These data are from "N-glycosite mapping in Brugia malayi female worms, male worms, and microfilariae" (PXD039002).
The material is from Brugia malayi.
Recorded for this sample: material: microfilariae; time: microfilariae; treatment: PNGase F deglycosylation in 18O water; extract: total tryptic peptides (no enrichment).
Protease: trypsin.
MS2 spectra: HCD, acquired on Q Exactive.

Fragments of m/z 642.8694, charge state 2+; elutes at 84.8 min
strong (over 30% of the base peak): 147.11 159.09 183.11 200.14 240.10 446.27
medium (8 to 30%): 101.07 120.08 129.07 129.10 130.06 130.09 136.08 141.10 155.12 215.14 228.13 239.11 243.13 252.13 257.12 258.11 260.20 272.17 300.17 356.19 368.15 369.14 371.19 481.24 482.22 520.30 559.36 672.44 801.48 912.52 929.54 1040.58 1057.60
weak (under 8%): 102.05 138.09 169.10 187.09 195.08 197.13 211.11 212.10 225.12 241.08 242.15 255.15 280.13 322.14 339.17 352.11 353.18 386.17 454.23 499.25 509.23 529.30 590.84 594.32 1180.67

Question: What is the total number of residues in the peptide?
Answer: Peptide length = 10 residues.

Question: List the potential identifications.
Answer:
#1 NLQQEIIWIK, 0.99

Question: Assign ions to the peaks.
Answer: immonium Q 101.07 | immonium E 102.05 | y1-H2O 129.10 | y1-NH3 130.09 | y1 147.11 | immonium W 159.09 | a2 200.14 | b2-NH3 211.11 | internal EI-CO 215.14 | internal EI-H2O 225.12 | b2 228.13 | internal QE-H2O 240.10 | internal LQ 242.15 | internal EI 243.13 | internal QQ 257.12 | internal QE 258.11 | y2 260.20 | internal IW-CO 272.17 | internal IW 300.17 | b3-NH3 339.17 | internal QEI-H2O 353.18 | b3 356.19 | internal QQE-H2O 368.15 | internal QEI 371.19 | internal QQE 386.17 | y3 446.27 | internal LQQE 499.25 | y8-H2O(2+) 520.30 | y8(2+) 529.30 | y4 559.36 | y5 672.44 | y6 801.48 | y7-NH3 912.52 | y7 929.54 | y8-NH3 1040.58 | y8 1057.60

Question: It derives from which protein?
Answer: Bm9204 (Bm9204, A0A0H5SHZ8), residues 99 to 108 (other genes whose proteins hold it: 1).

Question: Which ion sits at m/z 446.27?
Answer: m/z: 446.27 | Ion: y3 | Description: the last 3 residues (WIK), charge 1+